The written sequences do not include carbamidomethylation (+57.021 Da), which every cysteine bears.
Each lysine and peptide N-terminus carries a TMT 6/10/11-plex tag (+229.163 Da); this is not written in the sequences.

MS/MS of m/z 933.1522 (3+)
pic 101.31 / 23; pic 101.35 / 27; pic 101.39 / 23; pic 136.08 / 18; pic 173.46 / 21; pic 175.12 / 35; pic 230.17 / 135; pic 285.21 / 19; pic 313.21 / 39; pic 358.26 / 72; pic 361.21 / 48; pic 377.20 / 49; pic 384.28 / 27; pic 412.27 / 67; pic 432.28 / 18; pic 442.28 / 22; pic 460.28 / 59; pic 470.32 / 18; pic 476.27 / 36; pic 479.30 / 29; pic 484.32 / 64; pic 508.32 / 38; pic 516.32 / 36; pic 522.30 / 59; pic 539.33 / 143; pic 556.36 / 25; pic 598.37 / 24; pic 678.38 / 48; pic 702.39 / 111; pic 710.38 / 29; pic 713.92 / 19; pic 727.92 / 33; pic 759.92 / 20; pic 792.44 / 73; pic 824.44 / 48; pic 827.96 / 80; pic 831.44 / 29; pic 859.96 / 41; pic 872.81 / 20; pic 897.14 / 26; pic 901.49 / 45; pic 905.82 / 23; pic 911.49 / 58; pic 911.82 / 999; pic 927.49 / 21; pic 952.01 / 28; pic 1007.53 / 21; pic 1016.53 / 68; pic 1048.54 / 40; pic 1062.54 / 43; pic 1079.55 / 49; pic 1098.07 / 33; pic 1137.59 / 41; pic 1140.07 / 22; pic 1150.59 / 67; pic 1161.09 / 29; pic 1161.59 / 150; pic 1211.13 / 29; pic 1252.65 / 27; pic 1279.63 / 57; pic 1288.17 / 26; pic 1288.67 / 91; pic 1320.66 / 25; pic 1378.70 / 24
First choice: M(+15.99)VPTKPMCVEAFTEYPPLGR (confidence 0.98)
PTMs: oxidation on M1 | Elemental formula: C120[13C]8H203N27[15N]2O34S3 | Monoisotopic mass: 2796.4418 Da | Intensity explained: 63% | Protein match: Elongation factor 1-alpha (CTHT_0012210, G0S136) | Residues: 403-422 | Taxon: Chaetomium thermophilum | Measured neutral mass: 2796.435 Da | Order not fixed by the main ion series: P3-T4, P6-C8, F12-T13, P17-G19
Assignments:
ion	m/z
parent-CH4SO+++	911.82
y(18)++	1161.59
y(5)	539.33
intact tag	230.17
y(6)	702.39
b(2)-CH4SO	412.27
y(10)	1150.59
y(5)-NH3	522.30
y(11)	1279.63
b(1)	377.20
y(9)	1079.55
b(10)++	824.44
y(16)++	1062.54
b(11)++	859.96
b(14)++	1048.54
b(5)++	516.32
b(2)	476.27
y(1)	175.12
y(19)++	1211.13
y(7)	831.44
b(8)++	710.38
PTK internal	556.36
y(12)	1378.70
y(4)	442.28
parent-NH3+++	927.49
b(9)++	759.92
imm. Y	136.08

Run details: Sample organism: Thermochaetoides thermophila. Sample details: strain: CGMCC 3.17990; material: mycelium; medium: CCM medium; time: 3 days growth; temperature: 30, 50 and 55 °C mixed in one TMT set; fraction: 1. The protein sample was treated with trypsin for digestion. Spectra from Q Exactive Plus, fragmentation method HCD.